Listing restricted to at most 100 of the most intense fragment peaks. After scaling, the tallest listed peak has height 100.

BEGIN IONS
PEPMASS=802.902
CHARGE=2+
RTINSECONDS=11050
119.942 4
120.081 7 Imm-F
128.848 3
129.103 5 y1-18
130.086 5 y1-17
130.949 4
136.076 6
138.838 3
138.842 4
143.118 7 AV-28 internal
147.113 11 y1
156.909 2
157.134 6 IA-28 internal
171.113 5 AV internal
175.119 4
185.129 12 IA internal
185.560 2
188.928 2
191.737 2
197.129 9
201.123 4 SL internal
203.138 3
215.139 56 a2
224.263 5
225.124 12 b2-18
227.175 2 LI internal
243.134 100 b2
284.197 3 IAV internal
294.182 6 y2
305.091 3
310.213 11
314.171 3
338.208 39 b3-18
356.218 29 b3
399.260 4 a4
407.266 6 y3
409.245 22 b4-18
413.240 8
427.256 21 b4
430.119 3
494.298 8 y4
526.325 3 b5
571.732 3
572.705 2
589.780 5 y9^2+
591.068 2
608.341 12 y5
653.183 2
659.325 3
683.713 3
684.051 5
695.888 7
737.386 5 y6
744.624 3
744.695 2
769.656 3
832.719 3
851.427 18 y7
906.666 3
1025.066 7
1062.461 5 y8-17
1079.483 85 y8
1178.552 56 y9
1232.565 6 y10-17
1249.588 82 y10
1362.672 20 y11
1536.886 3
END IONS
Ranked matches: {"ELIAVC[+125.0477]NENSLFK": "99%"}
Theoretical neutral mass: 1603.7916 Da | Intensity explained: 83% | From protein: Clathrin heavy chain (Chc, P29742) | Stretches of unproven order: E1-L2

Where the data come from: Source organism: Drosophila melanogaster. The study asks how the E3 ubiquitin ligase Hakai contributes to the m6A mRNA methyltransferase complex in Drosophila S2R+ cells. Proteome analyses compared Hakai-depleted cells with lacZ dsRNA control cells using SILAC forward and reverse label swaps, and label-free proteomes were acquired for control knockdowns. enzyme=trypsin. Instrument: Q Exactive Plus; fragmentation: HCD.